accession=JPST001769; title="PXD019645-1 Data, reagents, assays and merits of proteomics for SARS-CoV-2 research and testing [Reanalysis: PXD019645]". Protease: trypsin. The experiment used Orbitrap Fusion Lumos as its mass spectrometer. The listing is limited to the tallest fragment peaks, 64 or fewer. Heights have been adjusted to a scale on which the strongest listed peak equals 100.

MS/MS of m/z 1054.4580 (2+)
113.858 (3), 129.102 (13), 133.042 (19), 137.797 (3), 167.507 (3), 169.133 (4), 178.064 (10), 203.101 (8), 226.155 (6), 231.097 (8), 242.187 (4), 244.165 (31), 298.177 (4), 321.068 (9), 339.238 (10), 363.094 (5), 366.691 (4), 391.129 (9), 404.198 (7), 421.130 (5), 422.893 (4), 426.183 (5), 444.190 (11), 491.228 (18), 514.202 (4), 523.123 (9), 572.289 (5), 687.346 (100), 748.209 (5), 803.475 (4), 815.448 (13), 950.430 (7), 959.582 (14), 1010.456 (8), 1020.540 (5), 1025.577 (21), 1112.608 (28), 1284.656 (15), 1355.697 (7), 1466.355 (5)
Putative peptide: TEC[Carbamidomethyl]C[Carbamidomethyl]SDAGDSPLKPVSC[Carbamidomethyl]PK
Match confidence: very strong, 99%
Calculated monoisotopic mass: 2106.9020 Da
Cleavages seen: 11 of 18
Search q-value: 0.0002
Measured neutral mass: 2106.901 Da
Assigned peaks: 129.102 is y1-H2O; 133.042 is imm. C(cam); 203.101 is a2; 226.155 is y2-H2O; 231.097 is b2; 242.187 is LK internal; 244.165 is y2; 298.177 is SPL internal; 321.068 is C[Carbamidomethyl]C[Carbamidomethyl] internal; 339.238 is PLK internal; 363.094 is C[Carbamidomethyl]SD internal; 391.129 is b3; 404.198 is y3; 444.190 is PVSC[Carbamidomethyl] internal; 491.228 is y4; 523.123 is C[Carbamidomethyl]C[Carbamidomethyl]SD internal; 572.289 is y5-H2O; 687.346 is y6; 815.448 is y7; 1025.577 is y9; 1112.608 is y10; 1284.656 is y12; 1355.697 is y13